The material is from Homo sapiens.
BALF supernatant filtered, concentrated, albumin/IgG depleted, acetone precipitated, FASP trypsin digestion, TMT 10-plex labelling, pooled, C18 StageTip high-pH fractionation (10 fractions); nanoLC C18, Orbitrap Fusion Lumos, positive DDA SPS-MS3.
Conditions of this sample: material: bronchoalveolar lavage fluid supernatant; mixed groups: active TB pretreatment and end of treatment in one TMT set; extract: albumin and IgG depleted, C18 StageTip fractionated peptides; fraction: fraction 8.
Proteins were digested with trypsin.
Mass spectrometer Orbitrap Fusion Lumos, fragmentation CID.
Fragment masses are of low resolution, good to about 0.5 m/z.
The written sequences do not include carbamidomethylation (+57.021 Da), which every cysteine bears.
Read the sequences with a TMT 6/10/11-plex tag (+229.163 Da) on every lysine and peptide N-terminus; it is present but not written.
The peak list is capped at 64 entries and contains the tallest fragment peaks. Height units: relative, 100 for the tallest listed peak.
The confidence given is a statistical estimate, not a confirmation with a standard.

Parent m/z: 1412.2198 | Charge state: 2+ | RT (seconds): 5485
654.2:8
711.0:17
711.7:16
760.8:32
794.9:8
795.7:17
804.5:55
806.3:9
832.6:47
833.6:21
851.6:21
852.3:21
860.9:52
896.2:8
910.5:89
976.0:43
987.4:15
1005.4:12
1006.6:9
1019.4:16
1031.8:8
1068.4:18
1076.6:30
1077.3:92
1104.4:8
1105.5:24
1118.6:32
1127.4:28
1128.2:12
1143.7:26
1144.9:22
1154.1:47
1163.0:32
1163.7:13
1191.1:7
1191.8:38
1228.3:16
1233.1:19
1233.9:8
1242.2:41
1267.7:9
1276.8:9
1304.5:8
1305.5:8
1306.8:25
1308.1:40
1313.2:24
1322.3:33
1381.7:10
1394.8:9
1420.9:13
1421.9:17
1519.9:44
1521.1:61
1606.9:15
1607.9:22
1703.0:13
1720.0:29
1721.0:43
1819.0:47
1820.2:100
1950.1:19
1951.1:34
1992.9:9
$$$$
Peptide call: STGKPTLYNVSLVMSDTAGTCY
Confidence: confident
Precursor error: +0.5 ppm | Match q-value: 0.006 | Protein's organism: Homo sapiens | Neutral mass: 2822.425 Da
Ions assigned:
m/z 1005.4: y9
m/z 1104.4: y10
m/z 1304.5: y12
m/z 832.6: b4
m/z 1143.7: b7
m/z 1306.8: b8
m/z 1420.9: b9
m/z 1519.9: b10
m/z 1606.9: b11
m/z 1720.0: b12
m/z 1819.0: b13
m/z 1950.1: b14
m/z 1076.6: b16²⁺
m/z 1191.1: b19²⁺
m/z 654.2: y6-H2O
m/z 987.4: y9-H2O
m/z 1703.0: b12-NH3
m/z 833.6: b4 iso1
m/z 1006.6: y9 iso1
m/z 1144.9: b7 iso1
m/z 1305.5: y12 iso1